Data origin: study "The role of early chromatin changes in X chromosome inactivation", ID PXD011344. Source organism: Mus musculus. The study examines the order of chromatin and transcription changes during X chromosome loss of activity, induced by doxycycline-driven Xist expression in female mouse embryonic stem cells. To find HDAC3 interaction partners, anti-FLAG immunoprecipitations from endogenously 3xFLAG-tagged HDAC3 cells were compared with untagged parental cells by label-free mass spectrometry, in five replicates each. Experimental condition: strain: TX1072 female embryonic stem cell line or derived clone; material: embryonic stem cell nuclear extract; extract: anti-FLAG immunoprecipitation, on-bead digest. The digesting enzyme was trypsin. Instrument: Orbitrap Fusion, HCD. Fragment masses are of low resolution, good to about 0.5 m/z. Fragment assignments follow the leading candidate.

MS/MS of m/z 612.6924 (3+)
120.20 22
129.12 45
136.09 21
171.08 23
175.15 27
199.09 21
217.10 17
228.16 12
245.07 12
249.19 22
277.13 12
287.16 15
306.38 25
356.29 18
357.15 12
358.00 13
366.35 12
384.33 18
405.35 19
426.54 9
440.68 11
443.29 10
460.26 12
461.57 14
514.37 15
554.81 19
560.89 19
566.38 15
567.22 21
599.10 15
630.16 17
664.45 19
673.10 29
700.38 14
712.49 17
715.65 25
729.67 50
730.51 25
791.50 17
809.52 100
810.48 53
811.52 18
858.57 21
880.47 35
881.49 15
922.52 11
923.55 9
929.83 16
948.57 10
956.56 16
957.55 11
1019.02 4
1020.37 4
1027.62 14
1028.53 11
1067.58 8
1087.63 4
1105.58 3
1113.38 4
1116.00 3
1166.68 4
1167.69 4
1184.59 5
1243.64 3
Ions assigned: 120.20 [imm. F], 175.15 [y1], 228.16 [b2], 287.16 [a3], 306.38 [y5^2], 405.35 [y7^2], 440.68 [b8^2], 514.37 [y4], 712.49 [y6], 791.50 [y7-H2O], 809.52 [y7], 810.48 [y7 13C], 880.47 [b8], 881.49 [b8 13C], 956.56 [y8], 957.55 [y8 13C], 1027.62 [b9], 1028.53 [b9 13C], 1166.68 [y10], 1167.69 [y10 13C]
Possible sequences:
#1 VKSPEEPLFPTPLLLR (99%)
Monoisotopic mass: 1835.0557 Da | Error: -0.2 ppm | Bonds covered: 8 of 15 | Protein match: [F-actin]-monooxygenase MICAL3 (Mical3, Q8CJ19) | Protein positions: 1185-1200 | Taxon: Mus musculus | Residues whose order the peaks leave open: V1-K2, S3-E6, P7-L8